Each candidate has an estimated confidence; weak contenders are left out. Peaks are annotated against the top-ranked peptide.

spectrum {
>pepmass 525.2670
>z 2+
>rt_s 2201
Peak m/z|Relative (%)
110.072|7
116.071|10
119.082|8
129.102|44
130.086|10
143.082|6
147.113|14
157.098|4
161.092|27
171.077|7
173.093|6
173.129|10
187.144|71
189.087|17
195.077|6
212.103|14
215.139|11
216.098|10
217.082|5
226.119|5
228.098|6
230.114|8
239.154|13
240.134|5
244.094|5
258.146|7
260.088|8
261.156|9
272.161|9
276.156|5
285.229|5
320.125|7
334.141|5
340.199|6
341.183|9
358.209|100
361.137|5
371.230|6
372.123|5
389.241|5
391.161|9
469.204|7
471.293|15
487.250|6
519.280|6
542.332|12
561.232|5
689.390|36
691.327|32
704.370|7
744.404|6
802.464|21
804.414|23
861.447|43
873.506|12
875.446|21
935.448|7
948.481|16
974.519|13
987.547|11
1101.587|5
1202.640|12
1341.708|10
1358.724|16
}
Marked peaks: {"y1 +K": 147.11, "y2 +N": 261.16, "y3 +P": 358.21, "y4 +L": 471.29, "y5 +A": 542.33, "y8 +GDF": 861.45, "y9 +S": 948.48, "b2 +TS": 189.09, "b4 +GD": 361.14, "y1-H2O": 129.10, "y1-NH3": 130.09, "y3-H2O": 340.20, "y3-NH3": 341.18, "b2-H2O": 171.08, "b3-H2O": 228.10, "b6-H2O": 561.23, "a2": 161.09, "internal-PN": 212.10, "internal-SGD": 260.09, "internal-GDF": 320.13, "internal-DFA": 334.14, "internal-GDFA": 391.16}
Peptide: TSGDFALPNK
Certainty: 0.99
Next best: none in contention
Modifications: none; Molecular formula: C46H72N12O16; Monoisotopic mass: 1048.5189 Da; Precursor error: +0.5 ppm; Explained intensity: 44%; Bond coverage: 8 of 9; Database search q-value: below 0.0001; Order not shown by the fragments: G3-D4
Another precursor seems to contribute: TLGVTNNAIGKDIEK/3 at m/z 524.96, with b2 215.14, b3 272.16, y2 276.16, b4 371.23, y3 389.24, y7 802.46, y8 873.51, y9 987.55, y10 1101.59, y11 1202.64, y13 1358.72

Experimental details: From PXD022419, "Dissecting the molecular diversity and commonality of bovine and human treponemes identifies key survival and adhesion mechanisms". The sample: organism: Treponema phagedenis; material: cell pellet. The peptides come from proteins digested with trypsin. Spectrometer: Q Exactive.